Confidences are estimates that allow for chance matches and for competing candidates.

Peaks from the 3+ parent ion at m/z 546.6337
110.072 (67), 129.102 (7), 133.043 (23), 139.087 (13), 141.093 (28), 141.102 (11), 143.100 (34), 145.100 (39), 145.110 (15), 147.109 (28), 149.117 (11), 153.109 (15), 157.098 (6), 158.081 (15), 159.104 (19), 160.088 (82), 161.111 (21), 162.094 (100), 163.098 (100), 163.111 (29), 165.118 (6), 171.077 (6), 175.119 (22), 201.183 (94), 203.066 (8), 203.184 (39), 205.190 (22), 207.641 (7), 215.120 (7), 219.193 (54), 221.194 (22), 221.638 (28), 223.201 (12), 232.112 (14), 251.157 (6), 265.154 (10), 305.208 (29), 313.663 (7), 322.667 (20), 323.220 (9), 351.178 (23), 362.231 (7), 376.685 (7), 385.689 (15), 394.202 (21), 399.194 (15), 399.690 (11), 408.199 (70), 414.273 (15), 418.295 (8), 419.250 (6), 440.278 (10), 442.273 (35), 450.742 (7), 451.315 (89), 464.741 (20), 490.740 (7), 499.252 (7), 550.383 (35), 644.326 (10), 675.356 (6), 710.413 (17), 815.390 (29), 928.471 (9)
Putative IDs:
#1 [iTRAQ8plex]-HSDGNLC[Carbamidomethyl]VK[iTRAQ8plex] (high)
Mods: an iTRAQ 8-plex tag on the N-terminus, carbamidomethylation on C7 and an iTRAQ 8-plex tag on K9; Chemical formula: C55[13C]14H116N20[15N]2O21S; Theoretical neutral mass: 1636.8816 Da; Explained intensity: 35%; Cleavages seen: 8 of 8; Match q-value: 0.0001; Species: Homo sapiens; Residues whose order the peaks leave open: none
Interpreted peaks: y1 451.315; y2 550.383; y3 710.413; b1 442.273; b1++ 221.638; b2++ 265.154; b3 644.326; b3++ 322.667; b4++ 351.178; b5 815.390; b5++ 408.199; b6 928.471; b6++ 464.741; b3-H2O++ 313.663; b5-H2O++ 399.194; a1 414.273; Imm-H 110.072; Imm-C(cam) 133.043; cleaved tag 305.208

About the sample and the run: The sample under study is from Homo sapiens. Conditions of this sample: material: uterosacral ligament connective tissue. enzyme=trypsin. These spectra were measured on Q Exactive.